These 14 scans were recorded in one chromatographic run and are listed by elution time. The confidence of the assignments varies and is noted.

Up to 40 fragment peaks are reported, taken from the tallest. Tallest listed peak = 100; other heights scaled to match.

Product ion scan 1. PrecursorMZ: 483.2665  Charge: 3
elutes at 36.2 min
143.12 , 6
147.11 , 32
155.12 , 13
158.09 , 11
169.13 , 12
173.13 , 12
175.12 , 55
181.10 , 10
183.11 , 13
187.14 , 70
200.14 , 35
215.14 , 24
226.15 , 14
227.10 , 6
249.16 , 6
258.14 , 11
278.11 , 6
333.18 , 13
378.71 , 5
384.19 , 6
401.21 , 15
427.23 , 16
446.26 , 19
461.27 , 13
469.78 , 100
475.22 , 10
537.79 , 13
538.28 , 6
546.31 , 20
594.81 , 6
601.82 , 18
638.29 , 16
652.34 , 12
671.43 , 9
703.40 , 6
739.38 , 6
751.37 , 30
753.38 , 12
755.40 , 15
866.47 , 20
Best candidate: NLEPKYKELGEK (secure)
Mass error: +4.0 ppm
Measured neutral mass: 1446.778 Da
Labelled peaks:
y1 147.11
y3 333.18
y4 446.26
y6 703.40
y7 866.47
y9 2+ 546.31
y2-H2O 258.14
y9-NH3 2+ 537.79
y10-H2O 2+ 601.82
a2 200.14

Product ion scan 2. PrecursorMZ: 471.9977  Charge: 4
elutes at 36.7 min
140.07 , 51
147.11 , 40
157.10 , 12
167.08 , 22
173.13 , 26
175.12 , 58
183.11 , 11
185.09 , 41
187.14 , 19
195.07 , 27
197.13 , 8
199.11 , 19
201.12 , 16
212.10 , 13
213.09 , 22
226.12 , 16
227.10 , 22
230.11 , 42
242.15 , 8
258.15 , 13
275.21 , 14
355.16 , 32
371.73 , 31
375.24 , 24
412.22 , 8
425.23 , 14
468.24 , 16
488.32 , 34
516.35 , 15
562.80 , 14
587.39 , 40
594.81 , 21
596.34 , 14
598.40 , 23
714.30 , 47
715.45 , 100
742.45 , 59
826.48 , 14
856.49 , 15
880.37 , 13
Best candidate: ETNSKGDPSLNPEQLKK (probable)
Mass error: +1.5 ppm
Measured neutral mass: 1883.962 Da
Labelled peaks:
y1 147.11
y2 275.21
y4 516.35
y6 742.45
y6 2+ 371.73
y7 856.49
b2-H2O 213.09
b7-H2O 714.30
internal PEQ 355.16
internal PSLN 412.22
internal PEQL 468.24
internal PEQLK 596.34
Another precursor seems to contribute: TQQVITVR/2 at m/z 472.78, with y1 175.12, b2 230.11, y3 375.24, y4 488.32, y5 587.39, y6 715.45

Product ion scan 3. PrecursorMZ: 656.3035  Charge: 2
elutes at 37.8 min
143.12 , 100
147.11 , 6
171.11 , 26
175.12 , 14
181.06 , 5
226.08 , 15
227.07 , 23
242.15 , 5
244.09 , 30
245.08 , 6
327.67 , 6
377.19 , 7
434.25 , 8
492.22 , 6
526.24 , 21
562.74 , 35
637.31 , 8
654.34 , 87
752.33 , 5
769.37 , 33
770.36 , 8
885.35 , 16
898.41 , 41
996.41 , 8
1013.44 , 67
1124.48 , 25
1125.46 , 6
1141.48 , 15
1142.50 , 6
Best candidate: GLQDEDGYRMK (secure)
Mass error: -0.0 ppm
Measured neutral mass: 1310.592 Da
Labelled peaks:
y1 147.11
y3 434.25
y5 654.34
y5 2+ 327.67
y6 769.37
y7 898.41
y8 1013.44
y9 1141.48
b2 171.11
y5-NH3 637.31
y8-NH3 996.41
y9-NH3 1124.48
y9-NH3 2+ 562.74
a2 143.12
internal DE-H2O 227.07
internal LQ 242.15
internal QD 244.09
internal DE 245.08
internal GYR 377.19
internal DGYR 492.22

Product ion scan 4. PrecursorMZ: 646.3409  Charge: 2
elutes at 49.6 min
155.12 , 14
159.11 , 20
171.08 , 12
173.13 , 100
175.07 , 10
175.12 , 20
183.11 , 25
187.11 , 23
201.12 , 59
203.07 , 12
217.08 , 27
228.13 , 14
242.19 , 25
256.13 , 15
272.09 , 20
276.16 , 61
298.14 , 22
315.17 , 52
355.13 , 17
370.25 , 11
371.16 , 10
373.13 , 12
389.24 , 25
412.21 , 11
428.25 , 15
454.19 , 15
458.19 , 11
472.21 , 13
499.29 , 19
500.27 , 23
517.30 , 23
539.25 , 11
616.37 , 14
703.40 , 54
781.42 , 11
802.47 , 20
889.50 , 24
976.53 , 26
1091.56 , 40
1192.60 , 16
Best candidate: VTDSSVSVQLKE (secure)
Mass error: +0.4 ppm
Measured neutral mass: 1290.667 Da
Labelled peaks:
y2 276.16
y3 389.24
y4 517.30
y5 616.37
y6 703.40
y7 802.47
y8 889.50
y9 976.53
y10 1091.56
y11 1192.60
b2 201.12
y4-H2O 499.29
y4-NH3 500.27
b2-H2O 183.11
b3-H2O 298.14
b5-H2O 472.21
a2 173.13
internal SV-CO 159.11
internal SS 175.07
internal SV 187.11
internal DS 203.07
internal TD 217.08
internal VQ 228.13
internal LK 242.19
internal SVQ 315.17
internal QLK 370.25

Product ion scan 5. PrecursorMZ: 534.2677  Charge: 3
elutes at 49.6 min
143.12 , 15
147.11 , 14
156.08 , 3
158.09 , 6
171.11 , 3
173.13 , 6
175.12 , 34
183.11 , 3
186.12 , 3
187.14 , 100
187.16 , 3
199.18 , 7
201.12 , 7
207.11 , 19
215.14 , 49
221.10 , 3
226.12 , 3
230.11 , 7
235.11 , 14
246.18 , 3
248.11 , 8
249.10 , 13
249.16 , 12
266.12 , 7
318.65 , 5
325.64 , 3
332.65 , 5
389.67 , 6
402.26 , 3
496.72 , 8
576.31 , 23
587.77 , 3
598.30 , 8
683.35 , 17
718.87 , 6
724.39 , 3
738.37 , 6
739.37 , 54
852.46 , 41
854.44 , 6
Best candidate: AGHNFHNVDLSYVK (probable)
Mass error: +1.2 ppm
Measured neutral mass: 1599.781 Da
Labelled peaks:
y1 147.11
y2 246.18
y6 724.39
b3 266.12
b6 2+ 332.65
b7 2+ 389.67
b9 2+ 496.72
b3-H2O 248.11
b11-H2O 2+ 587.77

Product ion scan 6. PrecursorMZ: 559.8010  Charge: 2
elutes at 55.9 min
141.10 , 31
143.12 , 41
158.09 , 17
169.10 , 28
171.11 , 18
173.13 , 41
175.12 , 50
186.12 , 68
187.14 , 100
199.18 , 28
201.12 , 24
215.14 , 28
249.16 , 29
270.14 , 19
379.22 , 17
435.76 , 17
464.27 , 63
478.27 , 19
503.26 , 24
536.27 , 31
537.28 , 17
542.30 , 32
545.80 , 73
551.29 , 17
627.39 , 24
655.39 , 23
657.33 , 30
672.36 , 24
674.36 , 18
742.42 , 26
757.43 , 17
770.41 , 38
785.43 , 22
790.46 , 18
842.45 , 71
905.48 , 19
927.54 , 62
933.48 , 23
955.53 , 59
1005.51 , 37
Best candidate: AERKGLDSSR (probable)
Mass error: +3.1 ppm
Measured neutral mass: 1117.587 Da
Labelled peaks:
y1 175.12
b5 542.30
b6 655.39
b7 770.41
y1-NH3 158.09
a6 627.39
a7 742.42
precursor-NH3 2+ 551.29

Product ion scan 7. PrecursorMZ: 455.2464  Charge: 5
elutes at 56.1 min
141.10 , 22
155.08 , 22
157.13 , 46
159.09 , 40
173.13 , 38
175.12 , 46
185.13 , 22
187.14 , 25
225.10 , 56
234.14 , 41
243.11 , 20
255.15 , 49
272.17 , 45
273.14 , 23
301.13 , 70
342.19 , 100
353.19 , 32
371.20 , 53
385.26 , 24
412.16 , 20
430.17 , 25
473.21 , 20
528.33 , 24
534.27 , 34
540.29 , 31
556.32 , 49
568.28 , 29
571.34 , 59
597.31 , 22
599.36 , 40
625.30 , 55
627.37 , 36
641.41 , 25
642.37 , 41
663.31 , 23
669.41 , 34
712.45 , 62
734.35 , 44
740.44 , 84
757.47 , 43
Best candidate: LASRLQALKDGGGASLAEYHSK (probable)
Mass error: -0.7 ppm
Measured neutral mass: 2271.196 Da
Labelled peaks:
y2 234.14
y3 371.20
y4 534.27
y5 663.31
y6 734.35
b2 185.13
b6 669.41
b7 740.44
y3-H2O 353.19
a2 157.13
a6 641.41
a7 712.45
internal GGGA 243.11
internal EYH-H2O 412.16
internal EYH 430.17
Another precursor seems to contribute: RAGGPEGPAWLPR/3 at m/z 455.24, with y1 175.12, y2 272.17, b4 342.19, y3 385.26, b6 568.28, y4 571.34, b7 625.30, y5 642.37

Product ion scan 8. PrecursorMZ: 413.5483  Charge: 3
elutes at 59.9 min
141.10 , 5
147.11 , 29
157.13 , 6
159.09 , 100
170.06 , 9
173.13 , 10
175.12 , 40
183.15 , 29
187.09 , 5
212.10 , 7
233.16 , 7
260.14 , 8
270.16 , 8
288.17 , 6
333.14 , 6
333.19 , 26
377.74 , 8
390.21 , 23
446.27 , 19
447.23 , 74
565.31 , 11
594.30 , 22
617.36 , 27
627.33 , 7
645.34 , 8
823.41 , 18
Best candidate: TWKGTAFGGWK (secure)
Mass error: -1.1 ppm
Measured neutral mass: 1237.623 Da
Labelled peaks:
y1 147.11
y2 333.19
y3 390.21
y4 447.23
y5 594.30
y8 823.41
b6 645.34
b6-H2O 627.33
a2 260.14
imm(W) 159.09

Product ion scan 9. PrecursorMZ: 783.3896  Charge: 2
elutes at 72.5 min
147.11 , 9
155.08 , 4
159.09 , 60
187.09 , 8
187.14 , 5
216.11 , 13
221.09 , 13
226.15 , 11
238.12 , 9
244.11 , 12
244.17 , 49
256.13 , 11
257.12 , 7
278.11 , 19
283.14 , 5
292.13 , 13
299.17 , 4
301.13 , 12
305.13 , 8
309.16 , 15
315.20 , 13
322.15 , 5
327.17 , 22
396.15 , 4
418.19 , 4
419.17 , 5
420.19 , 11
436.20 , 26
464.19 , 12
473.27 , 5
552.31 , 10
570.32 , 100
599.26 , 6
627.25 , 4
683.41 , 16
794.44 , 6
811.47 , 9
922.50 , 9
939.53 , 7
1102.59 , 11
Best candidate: YGGWYQQIPGTAPK (secure)
Mass error: -1.8 ppm
Measured neutral mass: 1564.765 Da
Labelled peaks:
y1 147.11
y2 244.17
y3 315.20
y5 473.27
y6 570.32
y7 683.41
y8 811.47
y9 939.53
y10 1102.59
b2 221.09
b3 278.11
b4 464.19
b5 627.25
y2-H2O 226.15
y6-H2O 552.31
y8-NH3 794.44
y9-NH3 922.50
a4 436.20
a5 599.26
internal PG 155.08
internal GW-CO 216.11
internal PGT-H2O 238.12
internal GW 244.11
internal PGT 256.13
internal QQ 257.12
internal YQ 292.13
internal GGW 301.13
internal PGTA 327.17
internal YQQ 420.19
imm(W) 159.09

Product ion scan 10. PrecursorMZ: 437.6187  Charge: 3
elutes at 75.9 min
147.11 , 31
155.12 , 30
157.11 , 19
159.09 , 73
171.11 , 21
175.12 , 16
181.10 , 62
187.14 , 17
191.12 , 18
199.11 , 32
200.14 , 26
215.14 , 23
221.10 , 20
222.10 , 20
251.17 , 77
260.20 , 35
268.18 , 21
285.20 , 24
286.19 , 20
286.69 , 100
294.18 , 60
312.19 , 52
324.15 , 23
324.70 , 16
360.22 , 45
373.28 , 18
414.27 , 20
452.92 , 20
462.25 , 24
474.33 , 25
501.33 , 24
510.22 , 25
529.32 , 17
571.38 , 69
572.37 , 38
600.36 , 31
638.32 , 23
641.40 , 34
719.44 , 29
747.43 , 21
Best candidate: NLKITAVPTLLK (secure)
Mass error: +0.7 ppm
Measured neutral mass: 1309.834 Da
Labelled peaks:
y1 147.11
y2 260.20
y3 373.28
y3 2+ 187.14
y4 474.33
y5 571.38
y5 2+ 286.19
b6 641.40
a2 200.14
internal PTL-H2O 294.18
internal PTL 312.19
internal KITA 414.27

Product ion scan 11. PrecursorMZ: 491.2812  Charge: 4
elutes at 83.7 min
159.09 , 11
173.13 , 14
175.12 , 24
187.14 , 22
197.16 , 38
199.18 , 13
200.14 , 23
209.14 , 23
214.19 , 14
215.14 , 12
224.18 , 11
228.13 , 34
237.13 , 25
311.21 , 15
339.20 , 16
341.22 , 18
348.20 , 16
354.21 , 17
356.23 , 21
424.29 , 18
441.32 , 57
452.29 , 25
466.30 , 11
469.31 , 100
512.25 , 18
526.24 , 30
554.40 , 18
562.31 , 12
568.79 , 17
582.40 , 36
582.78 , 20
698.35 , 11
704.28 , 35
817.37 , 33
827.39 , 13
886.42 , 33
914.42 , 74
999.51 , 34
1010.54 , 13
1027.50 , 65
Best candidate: KINIILSETDRDPLHVV (probable)
Mass error: +0.6 ppm
Measured neutral mass: 1961.096 Da
Labelled peaks:
y3 354.21
b3 356.23
b4 469.31
b5 582.40
b2-H2O 224.18
b3-NH3 339.20
b4-NH3 452.29
a2 214.19
a4 441.32
a5 554.40
internal INI 341.22
internal PLH 348.20

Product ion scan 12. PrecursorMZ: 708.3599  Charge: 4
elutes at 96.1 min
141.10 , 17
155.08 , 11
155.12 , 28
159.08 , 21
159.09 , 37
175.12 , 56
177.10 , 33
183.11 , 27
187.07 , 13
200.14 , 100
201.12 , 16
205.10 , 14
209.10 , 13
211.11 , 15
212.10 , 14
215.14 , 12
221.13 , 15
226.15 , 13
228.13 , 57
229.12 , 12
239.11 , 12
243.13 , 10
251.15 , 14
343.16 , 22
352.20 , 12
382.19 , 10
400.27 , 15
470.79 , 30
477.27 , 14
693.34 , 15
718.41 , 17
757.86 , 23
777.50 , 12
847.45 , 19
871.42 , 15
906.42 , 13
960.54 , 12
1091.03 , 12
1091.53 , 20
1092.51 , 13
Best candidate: NIITHAPNLDNIELYWNSYNNRR (probable)
Mass error: +5.6 ppm
Measured neutral mass: 2829.410 Da
Labelled peaks:
y1 175.12
y10 2+ 693.34
y11 2+ 757.86
y13 2+ 871.42
y17 2+ 1091.03
b2 228.13
y7-NH3 906.42
y8-NH3 1092.51
b2-NH3 211.11
a2 200.14
internal LD-CO 201.12
internal HA 209.10
internal PN 212.10
internal IT 215.14
internal LD 229.12
internal TH 239.11
internal IE 243.13
internal ITH 352.20
imm(W) 159.09
y17 2+ 13C 1091.53
Another precursor seems to contribute: NLDLLEGAITSAAK/2 at m/z 708.39, with b3 343.16, y5 477.27, y8 718.41, y9 847.45, y10 960.54

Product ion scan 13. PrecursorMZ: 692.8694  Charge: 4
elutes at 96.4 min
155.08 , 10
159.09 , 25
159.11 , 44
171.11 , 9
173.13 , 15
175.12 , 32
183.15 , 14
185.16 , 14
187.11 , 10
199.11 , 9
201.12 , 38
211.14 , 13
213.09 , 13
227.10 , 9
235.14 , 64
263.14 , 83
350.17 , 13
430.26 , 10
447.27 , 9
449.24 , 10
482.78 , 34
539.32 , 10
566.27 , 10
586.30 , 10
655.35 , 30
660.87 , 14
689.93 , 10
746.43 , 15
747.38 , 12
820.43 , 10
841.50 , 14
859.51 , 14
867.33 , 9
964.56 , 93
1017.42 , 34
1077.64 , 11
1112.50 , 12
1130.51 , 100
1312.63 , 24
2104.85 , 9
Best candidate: ISNDRLGSGDDISVYVIPLVHGNKLS (uncertain)
Measured neutral mass: 2767.448 Da
Labelled peaks:
y6 655.35
y9 964.56
y9 2+ 482.78
y10 1077.64
y10 2+ 539.32
b2 201.12
b5 586.30
b11 1130.51
b11-H2O 1112.50
b13-H2O 1312.63
a2 173.13
internal SV-CO 159.11
internal LG 171.11
internal IP-CO 183.15
internal SV 187.11
internal IP 211.14
internal VY-CO 235.14
internal VY 263.14
internal SVY 350.17
internal PLVH 447.27
internal SVYV 449.24

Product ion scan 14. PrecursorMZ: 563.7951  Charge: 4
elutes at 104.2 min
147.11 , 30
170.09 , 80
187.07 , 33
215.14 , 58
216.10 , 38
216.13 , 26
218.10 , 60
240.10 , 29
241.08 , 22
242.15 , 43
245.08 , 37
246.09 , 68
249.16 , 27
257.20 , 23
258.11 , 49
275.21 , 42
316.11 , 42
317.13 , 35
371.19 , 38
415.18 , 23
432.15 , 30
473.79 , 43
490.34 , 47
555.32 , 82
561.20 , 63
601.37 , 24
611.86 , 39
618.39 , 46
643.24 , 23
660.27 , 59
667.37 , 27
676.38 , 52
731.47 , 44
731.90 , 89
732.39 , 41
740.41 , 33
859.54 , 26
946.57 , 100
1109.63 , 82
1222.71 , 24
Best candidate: NMADEVIQEIYSQIQSKKK (secure)
Mass error: -0.2 ppm
Measured neutral mass: 2251.151 Da
Labelled peaks:
y1 147.11
y2 275.21
y4 490.34
y5 618.39
y6 731.47
y7 859.54
y8 946.57
y8 2+ 473.79
y9 1109.63
y9 2+ 555.32
y10 1222.71
y10 2+ 611.86
y11 2+ 676.38
y12 2+ 740.41
b2 246.09
b3 317.13
b4 432.15
b5 561.20
b6 660.27
y2-H2O 257.20
y5-NH3 601.37
y11-H2O 2+ 667.37
y12-NH3 2+ 731.90
b6-NH3 643.24
a2 218.10
internal AD 187.07
internal SQ 216.10
internal SK 216.13
internal QE-H2O 240.10
internal IQ 242.15
internal DE 245.08
internal QE 258.11
internal ADE 316.11
internal IQE 371.19
internal ADEV 415.18

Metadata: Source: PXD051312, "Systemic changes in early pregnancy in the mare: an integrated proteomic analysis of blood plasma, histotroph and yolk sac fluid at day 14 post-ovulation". The sample analysed here came from Equus caballus. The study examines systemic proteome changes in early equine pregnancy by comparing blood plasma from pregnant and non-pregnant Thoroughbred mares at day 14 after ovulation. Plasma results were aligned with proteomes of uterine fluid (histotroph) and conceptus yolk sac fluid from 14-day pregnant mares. The protease here was trypsin. Fragmentation = HCD.